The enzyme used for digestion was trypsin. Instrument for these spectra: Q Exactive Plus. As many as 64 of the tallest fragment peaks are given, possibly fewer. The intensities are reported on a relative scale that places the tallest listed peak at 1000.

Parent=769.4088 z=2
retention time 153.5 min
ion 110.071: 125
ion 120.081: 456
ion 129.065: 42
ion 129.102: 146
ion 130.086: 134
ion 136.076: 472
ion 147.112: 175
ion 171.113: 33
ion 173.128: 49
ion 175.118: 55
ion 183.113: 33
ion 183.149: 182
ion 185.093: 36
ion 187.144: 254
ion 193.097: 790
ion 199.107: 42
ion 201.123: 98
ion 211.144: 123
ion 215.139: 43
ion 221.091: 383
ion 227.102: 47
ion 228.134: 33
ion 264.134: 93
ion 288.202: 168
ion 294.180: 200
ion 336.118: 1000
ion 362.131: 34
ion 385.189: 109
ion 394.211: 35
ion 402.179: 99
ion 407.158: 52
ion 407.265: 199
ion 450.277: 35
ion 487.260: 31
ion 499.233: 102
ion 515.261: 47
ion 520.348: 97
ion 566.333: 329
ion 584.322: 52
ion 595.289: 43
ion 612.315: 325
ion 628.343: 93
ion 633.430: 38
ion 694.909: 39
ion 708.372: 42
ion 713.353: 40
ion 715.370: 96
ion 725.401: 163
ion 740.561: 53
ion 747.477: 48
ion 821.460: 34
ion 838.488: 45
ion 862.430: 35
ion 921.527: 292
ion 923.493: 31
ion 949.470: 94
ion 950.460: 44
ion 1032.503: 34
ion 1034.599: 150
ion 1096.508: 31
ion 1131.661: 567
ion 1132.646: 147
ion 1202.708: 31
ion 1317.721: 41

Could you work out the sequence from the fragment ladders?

Given a precursor m/z of 769.4088 and a charge of 2+, the neutral mass equals 1536.803 Da.

For the y series, read from the C-terminus and start from water plus a proton (19.018):
y1 147.112: +128.094 = K
y2 294.180: +147.068 = F
y3 407.265: +113.085 = L/I
y4 520.348: +113.083 = L/I
y5 633.430: +113.082 = L/I
y6 747.477: +114.047 = N
y(n) 921.527: +174.050 = tentatively S + S
y(n) 1034.599: +113.072 = L/I
y(n) 1131.661: +97.062 = P
y(n) 1202.708: +71.047 = A
y(n) 1317.721: +115.013 = D
Last y -> MH+ (whole peptide): 220.09 = possibly G + Y (order not shown)

b series read N-terminus first; origin at a proton (1.007):
b2 221.091: +220.084 = possibly G + Y (order not shown)
b3 336.118: +115.027 = D
b4 407.158: +71.040 = A

So far the sequence reads [gap 220.084]DAPL[gap 174.050]NLLLFK, with masses in place of the unread parts. Any L could be I.

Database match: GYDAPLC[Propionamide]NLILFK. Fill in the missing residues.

220.084 Da is GY, whose residues add up to 220.085.
174.050 Da is C[Propionamide], whose residues add up to 174.046.
Total: 1536.801 Da calculated, 1536.803 Da from the precursor.

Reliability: probable
What each peak is: {"y1": 147.11, "y2": 294.18, "y3": 407.27, "y4": 520.35, "y5": 633.43, "y6": 747.48, "y7": 921.53, "y8": 1034.60, "y9": 1131.66, "y9^2": 566.33, "y10": 1202.71, "y11": 1317.72, "b2": 221.09, "b3": 336.12, "b4": 407.16, "y1-18": 129.10, "y1-17": 130.09, "a2": 193.10, "int. PL-28": 183.15, "int. PL": 211.14, "int. NL": 228.13, "int. PLC[Propionamide]": 385.19, "int. LC[Propionamide]N": 402.18, "int. PLC[Propionamide]N": 499.23, "int. LC[Propionamide]NL": 515.26, "int. PLC[Propionamide]NL": 612.32, "int. PLC[Propionamide]NLI": 725.40, "Imm-F": 120.08, "Imm-Y": 136.08}